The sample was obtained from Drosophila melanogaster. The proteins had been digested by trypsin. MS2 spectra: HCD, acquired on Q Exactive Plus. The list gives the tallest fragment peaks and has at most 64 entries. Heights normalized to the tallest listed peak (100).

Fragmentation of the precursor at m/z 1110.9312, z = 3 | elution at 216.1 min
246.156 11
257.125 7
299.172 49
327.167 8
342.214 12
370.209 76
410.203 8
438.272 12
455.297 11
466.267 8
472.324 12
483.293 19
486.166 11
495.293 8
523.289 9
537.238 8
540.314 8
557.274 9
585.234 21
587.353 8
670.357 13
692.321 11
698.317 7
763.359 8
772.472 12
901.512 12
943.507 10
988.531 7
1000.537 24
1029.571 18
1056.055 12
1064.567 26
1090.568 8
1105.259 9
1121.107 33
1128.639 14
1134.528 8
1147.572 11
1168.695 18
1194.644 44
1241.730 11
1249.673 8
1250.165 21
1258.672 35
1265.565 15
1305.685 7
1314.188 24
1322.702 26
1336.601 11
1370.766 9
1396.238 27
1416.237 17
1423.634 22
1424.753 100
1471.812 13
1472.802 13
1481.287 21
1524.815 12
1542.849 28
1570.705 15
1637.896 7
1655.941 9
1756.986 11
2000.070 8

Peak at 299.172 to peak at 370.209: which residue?
gap=71.037; residue=alanine (A); residue mass=71.037

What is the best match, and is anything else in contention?
ALNALGFQQFLQNETIATELVQEGKDLIAR 0.99

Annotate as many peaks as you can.
y2 at 246.156, internal QQ at 257.125, b3 at 299.172, y3-NH3 at 342.214, b4 at 370.209, y4-NH3 at 455.297, b5-NH3 at 466.267, y4 at 472.324, b5 at 483.293, b6-NH3 at 523.289, b6 at 540.314, y5 at 587.353, b7-NH3 at 670.357, y7 at 772.472, y8 at 901.512, b9 at 943.507, y18^2+ at 1000.537, y9 at 1029.571, y19-NH3^2+ at 1056.055, y19^2+ at 1064.567, b10 at 1090.568, parent-NH3^3+ at 1105.259, y20^2+ at 1121.107, y10 at 1128.639, y21^2+ at 1194.644, y11 at 1241.730, y22-H2O^2+ at 1249.673, y22-NH3^2+ at 1250.165, y22^2+ at 1258.672, y23-NH3^2+ at 1314.188, y23^2+ at 1322.702, y12 at 1370.766, y24^2+ at 1396.238, y25-NH3^2+ at 1416.237, y25^2+ at 1424.753, y13 at 1471.812, y26^2+ at 1481.287, y14 at 1542.849, y15 at 1655.941, y16 at 1756.986, y18 at 2000.070

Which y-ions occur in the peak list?
y2, y4, y5, y7, y8, y9, y10, y11, y12, y13, y14, y15, y16, y18, y19, y20, y21, y22, y23, y24, y25 and y26.

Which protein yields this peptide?
LMBR1 domain-containing protein 2 homolog (CG8135, Q8MRQ4), residues 546 to 575.

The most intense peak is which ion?
The peak at m/z 1424.753 is the ion y25^2+, which here means the last 25 residues (GFQQFLQNETIATELVQEGKDLIAR), charge 2+.